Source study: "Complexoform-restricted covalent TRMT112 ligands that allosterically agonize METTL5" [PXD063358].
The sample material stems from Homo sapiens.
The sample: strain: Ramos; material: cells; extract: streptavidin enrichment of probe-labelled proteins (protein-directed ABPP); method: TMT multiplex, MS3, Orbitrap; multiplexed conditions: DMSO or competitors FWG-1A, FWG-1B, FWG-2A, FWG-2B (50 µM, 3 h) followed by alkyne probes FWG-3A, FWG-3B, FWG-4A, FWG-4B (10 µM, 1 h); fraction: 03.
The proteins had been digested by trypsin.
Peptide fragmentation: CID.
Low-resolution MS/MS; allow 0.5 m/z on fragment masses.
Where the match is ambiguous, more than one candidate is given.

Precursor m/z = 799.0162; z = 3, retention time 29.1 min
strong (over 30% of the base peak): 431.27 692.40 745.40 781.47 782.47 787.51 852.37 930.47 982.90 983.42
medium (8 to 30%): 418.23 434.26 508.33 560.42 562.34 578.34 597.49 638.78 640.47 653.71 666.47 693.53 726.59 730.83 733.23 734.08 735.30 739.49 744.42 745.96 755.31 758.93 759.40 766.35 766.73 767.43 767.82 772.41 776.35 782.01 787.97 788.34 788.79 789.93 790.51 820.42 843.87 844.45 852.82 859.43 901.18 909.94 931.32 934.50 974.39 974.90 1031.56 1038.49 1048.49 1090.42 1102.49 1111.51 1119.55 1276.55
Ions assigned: y3 at 431.27 | b1 at 434.26 | y9²⁺ or y4-H2O at 560.42 | y4 at 578.34 | b2 at 597.49 | b8²⁺ at 638.78 | y5 at 692.40 | y5+i at 693.53 | b3 at 744.42 | y6 at 820.42 | b12²⁺ at 852.37 | b4 at 859.43 | b5 at 930.47 | b5+i at 931.32 | y7 at 934.50 | b14²⁺ at 982.90 | y8 at 1048.49 | b6 at 1090.42 | y9 at 1119.55 | b8 at 1276.55
Possible peptides:
#1 [+304.2071]-EYM[+15.9949]DAC[+57.0215]GEANNQNFQQR (prob. 0.99)
PTMs: a TMTpro tag on the N-terminus, oxidation on M3 and carbamidomethylation on C6
Formula: C91[13C]7H148N28[15N]2O36S2
Calculated mass: 2394.0289 Da
Precursor error: -0.9 ppm
Share of listed intensity explained: 39%
Backbone bonds with an ion: 13 of 16
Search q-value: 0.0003
Protein: Zinc finger CCHC domain-containing protein 8 (ZCCHC8, Q6NZY4)
Protein's organism: Homo sapiens
Precursor neutral mass: 2394.027 Da